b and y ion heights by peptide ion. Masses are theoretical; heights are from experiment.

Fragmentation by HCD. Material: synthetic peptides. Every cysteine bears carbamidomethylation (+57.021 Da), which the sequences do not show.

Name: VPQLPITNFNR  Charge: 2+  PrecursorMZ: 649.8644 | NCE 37
175.119;5 <y1+>
197.128;9 <b2+>
325.187;12 <b3+>
431.233;4 <y7++>
436.230;1 <y3+>
438.271;4 <b4+>
550.273;3 <y4+>
600.330;1 <y10++>
651.321;10 <y5+>
764.405;5 <y6+>
861.458;100 <y7+>
974.542;22 <y8+>
1102.600;11 <y9+>
1199.653;2 <y10+>

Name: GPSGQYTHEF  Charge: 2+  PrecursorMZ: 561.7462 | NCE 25
155.081;49 <b2+>
166.086;9 <y1+>
242.114;37 <b3+>
295.129;8 <y2+>
299.135;12 <b4+>
412.682;3 <y6++>
414.685;11 <b8++>
427.194;15 <b5+>
432.188;30 <y3+>
479.207;44 <b9++>
484.709;7 <y8++>
533.235;96 <y4+>
590.257;7 <b6+>
691.305;4 <b7+>
696.299;63 <y5+>
824.357;17 <y6+>
828.363;20 <b8+>
881.379;59 <y7+>
957.406;4 <b9+>
968.411;100 <y8+>

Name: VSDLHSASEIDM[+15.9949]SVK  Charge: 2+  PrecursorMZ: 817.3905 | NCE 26
147.113;17 <y1+>
302.135;33 <b3+>
480.249;17 <y4+>
552.278;67 <b5+>
610.285;67 <y11++>
639.310;17 <b6+>
666.827;33 <y12++>
710.347;17 <b7+>
767.856;33 <y14++>
837.402;17 <y7+>
924.434;33 <y8+>
995.471;33 <y9+>
1082.503;100 <y10+>
1154.532;17 <b11+>
1219.562;33 <y11+>

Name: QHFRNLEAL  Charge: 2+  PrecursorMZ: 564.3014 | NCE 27
132.102;44 <y1+>
203.139;67 <y2+>
266.125;19 <b2+>
332.182;6 <y3+>
342.172;4 <b5++>
398.714;10 <b6++>
413.193;6 <b3+>
463.236;54 <b7++>
498.754;69 <b8++>
500.272;42 <y8++>
569.294;4 <b4+>
683.337;6 <b5+>
715.410;23 <y6+>
796.421;15 <b6+>
862.478;100 <y7+>
925.464;38 <b7+>
996.501;17 <b8+>
999.537;6 <y8+>

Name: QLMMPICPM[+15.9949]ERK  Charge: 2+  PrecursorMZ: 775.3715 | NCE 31
147.113;3 <y1+>
242.150;44 <b2+>
303.214;5 <y2+>
373.190;66 <b3+>
418.691;4 <y6++>
475.233;1 <y7++>
504.231;7 <b4+>
523.760;33 <y8++>
589.280;10 <y9++>
601.284;2 <b5+>
654.800;4 <y10++>
676.345;19 <y5+>
702.319;4 <b11++>
836.375;20 <y6+>
949.459;7 <y7+>
1046.512;100 <y8+>
1177.553;22 <y9+>
1308.593;20 <y10+>

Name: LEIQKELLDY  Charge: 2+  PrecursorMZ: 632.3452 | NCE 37
182.081;56 <y1+>
243.134;100 <b2+>
297.108;36 <y2+>
356.218;13 <b3+>
523.276;1 <y4+>
612.372;20 <b5+>
741.414;23 <b6+>
780.414;15 <y6+>
854.498;12 <b7+>
908.472;5 <y7+>
967.582;1 <b8+>
1021.556;4 <y8+>

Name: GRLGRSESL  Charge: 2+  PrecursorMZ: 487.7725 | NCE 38
132.102;53 <y1+>
214.130;33 <b2+>
219.134;60 <y2+>
270.672;40 <b5++>
314.188;13 <b6++>
327.214;13 <b3+>
378.709;67 <b7++>
384.235;13 <b4+>
422.225;40 <b8++>
459.262;7 <y8++>
648.331;100 <y6+>
761.415;93 <y7+>

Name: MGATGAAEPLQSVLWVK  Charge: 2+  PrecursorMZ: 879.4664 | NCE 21
147.113;9 <y1+>
246.181;7 <y2+>
260.106;8 <b3+>
432.261;7 <y3+>
489.213;23 <b6+>
560.250;12 <b7+>
689.292;41 <b8+>
731.445;8 <y6+>
749.917;9 <y14++>
1069.641;100 <y9+>
1198.683;43 <y10+>
1213.588;8 <b13+>
1269.720;44 <y11+>
1326.672;10 <b14+>
1397.779;20 <y13+>

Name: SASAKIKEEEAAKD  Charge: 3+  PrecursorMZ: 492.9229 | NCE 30
134.045;11 <y1+>
159.076;38 <b2+>
246.108;6 <b3+>
262.140;15 <y2+>
333.177;6 <y3+>
404.214;8 <y4+>
408.235;3 <b8++>
445.241;3 <b5+>
460.222;3 <y8++>
472.756;3 <b9++>
516.764;6 <y9++>
533.257;5 <y5+>
558.325;3 <b6+>
572.796;4 <b11++>
580.812;15 <y10++>
608.314;8 <b12++>
616.330;14 <y11++>
659.846;100 <y12++>
662.299;9 <y6+>
672.362;4 <b13++>
695.365;11 <y13++>
791.342;6 <y7+>
919.437;6 <y8+>
1032.521;6 <y9+>

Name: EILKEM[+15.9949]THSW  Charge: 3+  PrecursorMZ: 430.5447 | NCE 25
205.097;19 <y1+>
243.134;2 <b2+>
292.129;16 <y2+>
403.661;3 <y6++>
429.188;3 <y3+>
431.223;12 <b7++>
467.708;75 <y7++>
524.250;100 <y8++>
530.236;6 <y4+>
543.268;25 <b9++>
580.792;5 <y9++>
677.271;4 <y5+>
806.314;15 <y6+>
934.409;1 <y7+>